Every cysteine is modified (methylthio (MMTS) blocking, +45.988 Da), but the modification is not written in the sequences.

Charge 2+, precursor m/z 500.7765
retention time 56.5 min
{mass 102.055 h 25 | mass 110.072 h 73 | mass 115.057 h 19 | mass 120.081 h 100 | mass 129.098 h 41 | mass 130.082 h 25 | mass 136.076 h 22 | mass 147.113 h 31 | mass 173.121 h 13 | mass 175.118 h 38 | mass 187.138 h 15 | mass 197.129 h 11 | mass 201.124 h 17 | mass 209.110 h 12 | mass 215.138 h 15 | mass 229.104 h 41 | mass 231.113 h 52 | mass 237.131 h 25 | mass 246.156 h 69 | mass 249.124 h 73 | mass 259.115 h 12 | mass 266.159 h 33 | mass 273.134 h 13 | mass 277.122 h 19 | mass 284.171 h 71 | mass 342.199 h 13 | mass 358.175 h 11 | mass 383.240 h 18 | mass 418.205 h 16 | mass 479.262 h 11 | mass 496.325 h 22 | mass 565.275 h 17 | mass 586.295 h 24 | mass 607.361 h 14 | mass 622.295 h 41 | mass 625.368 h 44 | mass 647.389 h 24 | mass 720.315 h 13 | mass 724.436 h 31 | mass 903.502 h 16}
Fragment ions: 102.055 = a1; 110.072 = Imm-H; 120.081 = Imm-F; 147.113 = y1; 249.124 = a2; 277.122 = b2; 284.171 = y2; 358.175 = b3-H2O; 383.240 = y3; 479.262 = internal ELVH; 496.325 = y4; 607.361 = y5-H2O; 625.368 = y5; 724.436 = y6
Leading candidate: EFVELVHK
ID confidence: high
Other contenders: nothing close
PTMs: none
Formula: C47H73N11O13
Monoisotopic mass: 999.5389 Da
Precursor error: -0.5 ppm
From protein: Nipsnap homolog 3A (NIPSNAP3A, A0A8V0YMM3)
Residues: 54-61
Order not shown by the fragments: E1-F2

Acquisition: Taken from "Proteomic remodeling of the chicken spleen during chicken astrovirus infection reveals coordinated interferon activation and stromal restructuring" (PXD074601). Sample species: Gallus gallus. Recorded for this sample: strain: specific-pathogen-free White Leghorn; material: spleen; time: 4 days post-infection. Digestion: trypsin. Source instrument: Q Exactive.